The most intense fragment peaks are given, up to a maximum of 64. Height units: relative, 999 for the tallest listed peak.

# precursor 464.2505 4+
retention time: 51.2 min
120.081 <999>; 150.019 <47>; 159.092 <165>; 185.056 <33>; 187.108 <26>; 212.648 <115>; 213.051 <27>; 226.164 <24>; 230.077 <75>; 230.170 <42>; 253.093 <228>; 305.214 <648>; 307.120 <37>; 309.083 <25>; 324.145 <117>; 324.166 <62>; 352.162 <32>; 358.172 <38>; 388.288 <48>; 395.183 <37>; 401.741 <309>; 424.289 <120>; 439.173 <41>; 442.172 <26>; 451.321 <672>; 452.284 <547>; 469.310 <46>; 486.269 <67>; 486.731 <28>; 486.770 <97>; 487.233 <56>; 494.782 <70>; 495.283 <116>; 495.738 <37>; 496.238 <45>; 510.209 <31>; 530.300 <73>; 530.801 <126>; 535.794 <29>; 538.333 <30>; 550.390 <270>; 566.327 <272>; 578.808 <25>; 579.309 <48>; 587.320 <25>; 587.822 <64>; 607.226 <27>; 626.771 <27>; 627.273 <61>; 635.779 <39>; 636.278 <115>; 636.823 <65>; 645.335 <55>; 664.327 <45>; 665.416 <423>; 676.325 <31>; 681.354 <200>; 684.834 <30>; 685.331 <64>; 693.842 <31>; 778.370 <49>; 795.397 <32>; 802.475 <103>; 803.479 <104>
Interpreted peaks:
F immonium 120.081
W immonium 159.092
y1++ 226.164
internal ND 230.077
internal HD 253.093
tag ion 305.214
internal WH 324.145
internal HDV 352.162
internal AWH 395.183
y4++ 401.741
a1 424.289
internal WHD 439.173
y1 451.321
b1 452.284
y5-NH3++ 486.269
y5++ 494.782
internal AWHD 510.209
y6++ 530.300
a2 538.333
y2 550.390
b2 566.327
y7-NH3++ 578.808
y7++ 587.320
b3-NH3 664.327
y3 665.416
b3 681.354
b4-NH3 778.370
b4 795.397
y4 802.475
y4 isotope 803.479
Ranked matches:
1. (+304.21)-FNDNAWHDVK(+304.21) (0.99)
PTMs: a TMTpro tag on the N-terminus and a TMTpro tag on K10 | Elemental formula: C72[13C]14H126N18[15N]4O23 | Monoisotopic mass: 1852.9717 Da | Precursor mass error: +0.6 ppm | Matched intensity: 77% | Bonds covered: 9 of 9 | Neutral mass: 1852.973 Da | Stretches of unproven order: none

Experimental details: The sample was sourced from Mus musculus. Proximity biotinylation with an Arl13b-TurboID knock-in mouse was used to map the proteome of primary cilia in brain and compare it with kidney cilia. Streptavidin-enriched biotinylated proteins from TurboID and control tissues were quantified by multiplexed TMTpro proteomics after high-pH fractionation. Sample conditions: extract: streptavidin-enriched biotinylated proteins; fraction: fraction 6. Digested with trypsin. Acquired with HCD fragmentation.